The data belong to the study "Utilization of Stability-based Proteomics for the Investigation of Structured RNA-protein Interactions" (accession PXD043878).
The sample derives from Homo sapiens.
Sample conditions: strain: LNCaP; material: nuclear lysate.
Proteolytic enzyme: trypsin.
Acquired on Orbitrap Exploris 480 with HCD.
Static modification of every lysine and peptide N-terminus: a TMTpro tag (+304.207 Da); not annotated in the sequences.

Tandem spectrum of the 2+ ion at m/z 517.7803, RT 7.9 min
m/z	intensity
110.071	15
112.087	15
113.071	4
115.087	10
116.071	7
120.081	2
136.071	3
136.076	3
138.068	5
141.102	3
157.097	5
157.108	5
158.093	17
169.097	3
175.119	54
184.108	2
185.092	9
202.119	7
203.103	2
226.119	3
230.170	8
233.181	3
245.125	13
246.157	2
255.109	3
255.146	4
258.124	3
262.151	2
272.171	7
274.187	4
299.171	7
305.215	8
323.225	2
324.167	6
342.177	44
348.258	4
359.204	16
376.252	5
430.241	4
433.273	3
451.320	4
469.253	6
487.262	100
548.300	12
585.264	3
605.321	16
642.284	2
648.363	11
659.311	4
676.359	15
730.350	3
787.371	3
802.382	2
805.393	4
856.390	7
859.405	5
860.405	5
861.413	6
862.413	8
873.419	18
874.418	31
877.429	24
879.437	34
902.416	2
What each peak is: 175.119 is y1 +R, 262.151 is y2 +S, 359.204 is y3 +P, 430.241 is y4 +A, 487.262 is y5 +G, 659.311 is y7 +GD, 376.252 is b1 +A, 433.273 is b2 +G, 548.300 is b3 +D, 605.321 is b4 +G, 676.359 is b5 +A, 157.108 is y1-H2O, 158.093 is y1-NH3, 245.125 is y2-NH3, 342.177 is y3-NH3, 469.253 is y5-H2O, 585.264 is y6-NH3, 642.284 is y7-NH3, 348.258 is a1, 648.363 is a5, 141.102 is int(AP-CO), 157.097 is int(PS-CO), 169.097 is int(AP), 185.092 is int(PS), 226.119 is int(GAP), 112.087 is imm. R-NH3, 305.215 is tag ion
Interpretation: AGDGAPSR
Estimated confidence: secure, 99%
Competing matches: none close
Modified residues: only the fixed ones
Molecular formula: C36[13C]7H72N12[15N]2O15
Calculated mass: 1033.5477 Da
Precursor mass error: -1.6 ppm
Bonds covered: 7 of 7
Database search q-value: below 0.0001
Protein match: Isoform 2 of Negative elongation factor B (NELFB, Q8WX92-2)
Neutral mass: 1033.546 Da
Order not fixed by the main ion series: none